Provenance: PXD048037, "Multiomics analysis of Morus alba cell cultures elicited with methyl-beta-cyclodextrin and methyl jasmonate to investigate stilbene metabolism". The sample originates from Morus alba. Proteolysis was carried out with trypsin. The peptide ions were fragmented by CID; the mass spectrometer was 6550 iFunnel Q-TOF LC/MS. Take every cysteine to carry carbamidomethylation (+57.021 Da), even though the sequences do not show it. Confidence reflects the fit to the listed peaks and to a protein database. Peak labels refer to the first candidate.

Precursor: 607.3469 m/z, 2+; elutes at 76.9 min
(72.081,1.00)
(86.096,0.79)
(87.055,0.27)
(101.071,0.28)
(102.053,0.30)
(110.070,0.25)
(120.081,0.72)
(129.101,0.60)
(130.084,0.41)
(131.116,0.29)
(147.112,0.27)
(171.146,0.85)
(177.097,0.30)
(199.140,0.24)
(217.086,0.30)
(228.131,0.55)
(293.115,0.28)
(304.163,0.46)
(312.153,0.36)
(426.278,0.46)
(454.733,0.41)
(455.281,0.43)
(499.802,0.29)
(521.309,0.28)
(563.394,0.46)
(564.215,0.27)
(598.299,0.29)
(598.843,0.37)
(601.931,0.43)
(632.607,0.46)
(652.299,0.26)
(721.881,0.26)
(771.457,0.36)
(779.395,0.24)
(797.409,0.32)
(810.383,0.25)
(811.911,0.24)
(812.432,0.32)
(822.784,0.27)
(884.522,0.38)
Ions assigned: y1 (147.112), y5 (521.309), y7 (771.457), y8 (884.522), b2 (217.086), y1-H2O (129.101), y1-NH3 (130.084), b3-H2O (312.153), precursor-NH3^2 (598.843), imm. L/I (86.096), imm. H (110.070), imm. F (120.081)
Best match: DTLLHLGGLFK [very likely, 90%]
Elemental formula: C57H92N14O15
Protein match: phosphoenolpyruvate carboxykinase (ATP) (L484_025529, W9RZL3)
Protein positions: 629-639
Neutral mass: 1212.679 Da
Stretches of unproven order: D1-T2, H5-L6, G7-F10